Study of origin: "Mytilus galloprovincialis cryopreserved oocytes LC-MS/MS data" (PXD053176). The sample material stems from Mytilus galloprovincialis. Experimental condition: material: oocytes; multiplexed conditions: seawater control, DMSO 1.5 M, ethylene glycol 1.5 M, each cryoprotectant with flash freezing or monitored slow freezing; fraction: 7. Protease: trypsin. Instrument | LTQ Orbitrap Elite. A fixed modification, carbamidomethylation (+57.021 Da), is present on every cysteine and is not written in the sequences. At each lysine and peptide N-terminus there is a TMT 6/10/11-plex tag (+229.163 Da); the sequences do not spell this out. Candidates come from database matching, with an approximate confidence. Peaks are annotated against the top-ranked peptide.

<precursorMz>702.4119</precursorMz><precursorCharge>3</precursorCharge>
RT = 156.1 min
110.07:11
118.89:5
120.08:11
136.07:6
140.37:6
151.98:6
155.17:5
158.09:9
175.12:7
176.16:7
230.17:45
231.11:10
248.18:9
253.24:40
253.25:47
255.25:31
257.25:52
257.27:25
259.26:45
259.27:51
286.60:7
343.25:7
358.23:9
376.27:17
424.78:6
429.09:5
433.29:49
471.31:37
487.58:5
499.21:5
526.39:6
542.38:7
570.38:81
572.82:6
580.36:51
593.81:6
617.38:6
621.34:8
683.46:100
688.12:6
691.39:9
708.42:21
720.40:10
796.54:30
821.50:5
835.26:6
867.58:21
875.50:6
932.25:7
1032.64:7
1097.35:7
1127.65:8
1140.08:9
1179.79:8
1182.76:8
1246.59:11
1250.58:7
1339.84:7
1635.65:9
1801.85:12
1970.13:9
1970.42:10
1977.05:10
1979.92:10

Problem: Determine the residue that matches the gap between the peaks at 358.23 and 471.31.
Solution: The spacing of 113.08 matches leucine or isoleucine (L/I), whose residue mass is 113.08.

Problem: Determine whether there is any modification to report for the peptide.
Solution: No, none.

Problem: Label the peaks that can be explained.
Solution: y1 +K = 376.27 | y2 +G = 433.29 | y3 +F = 580.36 | y4 +Q = 708.42 | y5 +I = 821.50 | b1 +Q = 358.23 | b2 +L = 471.31 | b3 +V = 570.38 | b4 +L = 683.46 | b5 +L = 796.54 | b6 +A = 867.58 | y4-17 = 691.39 | a3 = 542.38 | imm. F = 120.08 | whole tag = 230.17

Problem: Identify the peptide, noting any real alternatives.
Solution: QLVLLASNESIQFGK (confident, 99%)

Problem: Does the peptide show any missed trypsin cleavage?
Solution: None present.

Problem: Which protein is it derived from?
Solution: Solute carrier family 3 (Neutral and basic amino acid transporter), member 1 (MGAL_10B091771, A0A8B6HKA7), residues 561 to 575.

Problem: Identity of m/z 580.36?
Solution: Identity of m/z 580.36: y3 - the last 3 residues (FGK), charge 1+.